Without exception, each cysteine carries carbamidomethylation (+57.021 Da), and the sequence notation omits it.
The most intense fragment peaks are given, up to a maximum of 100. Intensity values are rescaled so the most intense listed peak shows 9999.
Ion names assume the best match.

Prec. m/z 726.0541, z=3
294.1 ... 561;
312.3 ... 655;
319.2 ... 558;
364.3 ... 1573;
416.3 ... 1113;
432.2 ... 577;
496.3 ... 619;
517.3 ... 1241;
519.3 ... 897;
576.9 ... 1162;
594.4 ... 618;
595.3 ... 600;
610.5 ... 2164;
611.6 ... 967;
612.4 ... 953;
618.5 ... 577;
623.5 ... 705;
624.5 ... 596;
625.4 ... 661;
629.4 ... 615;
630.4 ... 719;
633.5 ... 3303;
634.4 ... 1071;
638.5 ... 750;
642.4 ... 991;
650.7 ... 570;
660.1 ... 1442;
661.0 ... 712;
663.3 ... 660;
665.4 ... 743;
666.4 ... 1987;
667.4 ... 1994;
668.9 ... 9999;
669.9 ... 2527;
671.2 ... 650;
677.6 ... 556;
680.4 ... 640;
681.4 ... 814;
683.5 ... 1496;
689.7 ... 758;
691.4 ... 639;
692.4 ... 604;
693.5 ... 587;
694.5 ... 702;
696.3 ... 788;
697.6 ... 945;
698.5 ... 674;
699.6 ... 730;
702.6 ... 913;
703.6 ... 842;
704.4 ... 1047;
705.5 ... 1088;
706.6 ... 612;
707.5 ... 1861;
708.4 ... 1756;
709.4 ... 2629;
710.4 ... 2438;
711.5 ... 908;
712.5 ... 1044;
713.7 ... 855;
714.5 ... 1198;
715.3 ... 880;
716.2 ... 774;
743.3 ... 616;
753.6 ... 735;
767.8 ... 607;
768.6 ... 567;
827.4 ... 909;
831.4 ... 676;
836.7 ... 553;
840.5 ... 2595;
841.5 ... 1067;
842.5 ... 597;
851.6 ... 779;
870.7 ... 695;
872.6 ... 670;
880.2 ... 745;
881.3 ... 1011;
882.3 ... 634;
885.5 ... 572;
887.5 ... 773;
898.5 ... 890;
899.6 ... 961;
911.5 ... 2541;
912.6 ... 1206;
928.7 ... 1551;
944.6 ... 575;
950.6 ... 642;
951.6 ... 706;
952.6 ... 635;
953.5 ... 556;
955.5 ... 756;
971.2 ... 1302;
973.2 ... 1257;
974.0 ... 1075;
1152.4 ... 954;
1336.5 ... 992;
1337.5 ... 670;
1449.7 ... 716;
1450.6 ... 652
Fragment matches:
y(4) 416.3
y(5) +T 517.3
y(6) +L 630.4
y(7)(2+) +P 364.3
y(8) +L 840.5
y(9) +A 911.5
b(5) 642.4
b(6) +T 743.3
b(10) 1152.4
b(10)(2+) 576.9
b(11)(2+) +L 633.5
b(12) +A 1336.5
b(13) +L 1449.7
b(16)(2+) +PLT 881.3
b(18)(2+) +LA 973.2
b(17)-18(2+) 928.7
y(13)-18(2+) or b(12)-18(2+) 660.1
y(13)(2+) or b(12)(2+) 668.9
y(8) iso1 841.5
y(9) iso1 912.6
b(12) iso1 1337.5
b(13) iso1 1450.6
Top candidate: GFYNCTPIQALALPLTLAGR
Est. probability: 0.99
Runners-up: none close
Mods: only the fixed ones
Bond coverage: 10 of 19
Measured neutral mass: 2175.140 Da
Order taken from the database: G1-C5, P7-A10, L17-A18, G19-R20

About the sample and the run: Proteins were cut into peptides with trypsin. Instrument: LTQ Orbitrap Velos. Fragment tolerance: 0.5 m/z.